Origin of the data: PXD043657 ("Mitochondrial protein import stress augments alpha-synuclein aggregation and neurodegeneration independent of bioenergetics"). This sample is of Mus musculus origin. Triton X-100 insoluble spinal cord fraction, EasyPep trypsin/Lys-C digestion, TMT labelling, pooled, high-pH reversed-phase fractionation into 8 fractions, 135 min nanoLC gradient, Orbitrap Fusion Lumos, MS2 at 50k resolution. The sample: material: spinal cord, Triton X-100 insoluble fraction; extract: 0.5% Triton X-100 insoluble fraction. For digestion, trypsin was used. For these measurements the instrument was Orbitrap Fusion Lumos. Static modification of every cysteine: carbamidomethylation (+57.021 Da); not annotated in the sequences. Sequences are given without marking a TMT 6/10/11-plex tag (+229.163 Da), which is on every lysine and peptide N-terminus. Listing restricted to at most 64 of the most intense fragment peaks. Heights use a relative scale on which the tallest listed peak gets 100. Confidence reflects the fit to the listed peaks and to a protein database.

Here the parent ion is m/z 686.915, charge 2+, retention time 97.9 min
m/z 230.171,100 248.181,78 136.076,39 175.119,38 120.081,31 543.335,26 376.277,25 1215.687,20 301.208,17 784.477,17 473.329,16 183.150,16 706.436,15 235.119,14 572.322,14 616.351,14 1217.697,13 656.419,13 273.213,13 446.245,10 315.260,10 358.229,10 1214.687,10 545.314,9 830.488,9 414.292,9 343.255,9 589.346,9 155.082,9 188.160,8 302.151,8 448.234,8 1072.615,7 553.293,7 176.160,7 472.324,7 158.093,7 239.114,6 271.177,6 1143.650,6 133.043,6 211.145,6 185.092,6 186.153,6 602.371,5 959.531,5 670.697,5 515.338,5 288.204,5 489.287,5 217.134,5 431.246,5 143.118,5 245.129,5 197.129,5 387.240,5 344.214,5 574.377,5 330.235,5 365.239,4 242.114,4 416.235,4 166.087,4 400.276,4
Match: ALEIQPGFIR - 0.99
Modifications: only the fixed ones
Calculated monoisotopic mass: 1371.8077 Da
Bonds covered: 7 of 9
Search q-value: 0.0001
Protein's organism: Mus musculus
Order not shown by the fragments: P6-F8
Identified fragments: {"120.081": "imm F", "158.093": "y1-NH3", "175.119": "y1", "230.171": "whole tag", "271.177": "y2-NH3", "273.213": "a1", "288.204": "y2", "301.208": "b1", "302.151": "internal PGF", "414.292": "b2", "515.338": "a3", "543.335": "b3", "572.322": "y5-NH3", "589.346": "y5", "656.419": "b4", "784.477": "b5", "830.488": "y7", "959.531": "y8", "1072.615": "y9"}
Apparently also in the isolation window: TTGIVM(+15.99)DSGDGVTHTVPIYEGYALPHAILR [z=5] - y4 472.324, b3 489.287, b4 602.371, y6 706.436